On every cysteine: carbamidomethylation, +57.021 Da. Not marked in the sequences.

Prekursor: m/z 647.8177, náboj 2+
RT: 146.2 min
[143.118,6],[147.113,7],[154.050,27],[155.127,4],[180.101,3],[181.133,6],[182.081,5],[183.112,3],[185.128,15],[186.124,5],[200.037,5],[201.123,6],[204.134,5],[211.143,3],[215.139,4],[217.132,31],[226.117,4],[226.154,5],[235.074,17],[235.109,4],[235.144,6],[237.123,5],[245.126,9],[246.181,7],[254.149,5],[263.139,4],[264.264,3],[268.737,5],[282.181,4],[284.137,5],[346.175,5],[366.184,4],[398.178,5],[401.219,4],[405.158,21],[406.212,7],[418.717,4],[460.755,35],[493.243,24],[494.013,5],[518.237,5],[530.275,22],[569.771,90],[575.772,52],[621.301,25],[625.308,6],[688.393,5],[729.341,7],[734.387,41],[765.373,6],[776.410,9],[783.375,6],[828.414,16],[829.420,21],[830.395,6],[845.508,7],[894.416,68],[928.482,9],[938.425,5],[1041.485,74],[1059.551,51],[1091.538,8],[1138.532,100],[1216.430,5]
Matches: {"(+43.01)-IPFCLQSCVK": "confident"}
Modified residues: carbamylation on the N-terminus
Calculated mass: 1293.6210 Da
Share of listed intensity explained: 53%
Bonds covered: 9 of 9
Protein's organism: Homo sapiens
Order taken from the database: none
Interpreted peaks: 147.113 y(1); 246.181 y(2); 406.212 y(3); 493.243 y(4); 621.301 y(5); 734.387 y(6); 894.416 y(7); 1041.485 y(8); 1138.532 y(9); 569.771 y(9)++; 254.149 b(2); 401.219 b(3); 226.154 a(2); 217.132 internal PF-CO; 245.126 internal PF; 405.158 internal PFC

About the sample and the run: This sample is of Homo sapiens origin. Enzyme used for proteolysis: trypsin. Fragmentation type: HCD.